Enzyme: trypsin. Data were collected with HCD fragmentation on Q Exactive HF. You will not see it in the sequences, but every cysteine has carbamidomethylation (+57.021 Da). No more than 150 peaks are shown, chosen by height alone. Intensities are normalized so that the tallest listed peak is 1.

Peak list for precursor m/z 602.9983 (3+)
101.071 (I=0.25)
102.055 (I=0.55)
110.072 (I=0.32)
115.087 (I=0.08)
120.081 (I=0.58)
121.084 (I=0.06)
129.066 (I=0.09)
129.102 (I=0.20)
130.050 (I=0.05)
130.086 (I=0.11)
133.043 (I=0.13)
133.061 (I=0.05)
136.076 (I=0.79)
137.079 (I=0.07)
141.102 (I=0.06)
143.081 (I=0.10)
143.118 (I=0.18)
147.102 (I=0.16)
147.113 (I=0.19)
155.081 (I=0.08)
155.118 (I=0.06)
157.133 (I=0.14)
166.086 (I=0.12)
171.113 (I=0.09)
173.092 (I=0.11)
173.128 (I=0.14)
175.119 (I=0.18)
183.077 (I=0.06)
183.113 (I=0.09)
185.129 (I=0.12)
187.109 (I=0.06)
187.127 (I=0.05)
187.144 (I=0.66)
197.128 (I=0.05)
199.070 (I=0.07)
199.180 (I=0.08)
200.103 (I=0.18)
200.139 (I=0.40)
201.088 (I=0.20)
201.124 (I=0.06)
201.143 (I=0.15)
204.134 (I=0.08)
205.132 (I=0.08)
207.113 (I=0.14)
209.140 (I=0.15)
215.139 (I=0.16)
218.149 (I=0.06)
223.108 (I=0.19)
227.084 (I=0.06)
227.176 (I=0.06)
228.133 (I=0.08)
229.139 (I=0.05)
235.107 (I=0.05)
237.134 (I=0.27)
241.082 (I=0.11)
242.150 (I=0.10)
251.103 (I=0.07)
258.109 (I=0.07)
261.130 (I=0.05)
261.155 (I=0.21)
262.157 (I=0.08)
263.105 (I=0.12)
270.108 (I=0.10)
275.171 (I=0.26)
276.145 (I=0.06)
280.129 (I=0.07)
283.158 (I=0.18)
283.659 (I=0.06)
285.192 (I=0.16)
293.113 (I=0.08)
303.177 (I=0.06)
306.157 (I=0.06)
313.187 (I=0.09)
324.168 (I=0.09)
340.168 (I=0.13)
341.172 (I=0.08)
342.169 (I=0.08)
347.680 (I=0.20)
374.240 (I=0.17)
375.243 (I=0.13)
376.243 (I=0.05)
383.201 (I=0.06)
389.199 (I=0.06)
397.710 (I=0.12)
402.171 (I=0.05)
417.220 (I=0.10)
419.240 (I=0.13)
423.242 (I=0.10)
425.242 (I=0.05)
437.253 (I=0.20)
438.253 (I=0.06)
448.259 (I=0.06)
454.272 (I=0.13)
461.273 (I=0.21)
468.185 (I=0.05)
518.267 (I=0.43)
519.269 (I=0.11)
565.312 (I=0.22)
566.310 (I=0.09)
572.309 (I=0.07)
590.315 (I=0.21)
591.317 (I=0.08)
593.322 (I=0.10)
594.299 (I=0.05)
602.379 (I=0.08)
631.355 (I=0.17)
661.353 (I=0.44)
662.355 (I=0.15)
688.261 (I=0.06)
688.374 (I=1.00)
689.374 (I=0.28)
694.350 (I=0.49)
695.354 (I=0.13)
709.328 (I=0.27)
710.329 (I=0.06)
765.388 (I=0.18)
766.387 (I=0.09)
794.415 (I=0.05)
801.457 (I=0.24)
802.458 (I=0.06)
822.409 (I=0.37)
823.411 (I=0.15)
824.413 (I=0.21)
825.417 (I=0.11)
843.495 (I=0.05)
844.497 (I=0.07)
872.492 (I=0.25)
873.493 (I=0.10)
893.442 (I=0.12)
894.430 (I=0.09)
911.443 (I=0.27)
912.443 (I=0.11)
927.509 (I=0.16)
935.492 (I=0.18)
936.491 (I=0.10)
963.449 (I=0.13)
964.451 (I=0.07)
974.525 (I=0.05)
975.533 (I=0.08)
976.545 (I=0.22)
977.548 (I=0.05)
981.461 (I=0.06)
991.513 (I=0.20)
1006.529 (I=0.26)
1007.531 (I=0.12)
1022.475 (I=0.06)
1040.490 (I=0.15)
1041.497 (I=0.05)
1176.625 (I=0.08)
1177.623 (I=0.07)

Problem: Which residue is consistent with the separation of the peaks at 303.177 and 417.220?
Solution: Gap: 114.043 | Match: asparagine (N) | Residue mass: 114.043

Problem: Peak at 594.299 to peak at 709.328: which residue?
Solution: Observed difference: 115.029. Matching residue: aspartate (D). Residue mass: 115.027.

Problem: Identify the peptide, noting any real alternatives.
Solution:
- AGISQHDIIALGITNQR: 99%

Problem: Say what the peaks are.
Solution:
175.119,y(1)
303.177,y(2)
417.220,y(3)
518.267,y(4)
631.355,y(5)
688.374,y(6)
801.457,y(7)
872.492,y(8)
129.066,b(2)
242.150,b(3)
594.299,b(6)
709.328,b(7)
822.409,b(8)
935.492,b(9)
1006.529,b(10)
101.071,a(2)
794.415,a(8)
468.185,SQHD internal
110.072,imm(H)
519.269,y(4) iso1
689.374,y(6) iso1
710.329,b(7) iso1
802.458,y(7) iso1
823.411,b(8) iso1
873.493,y(8) iso1
936.491,b(9) iso1
1007.531,b(10) iso1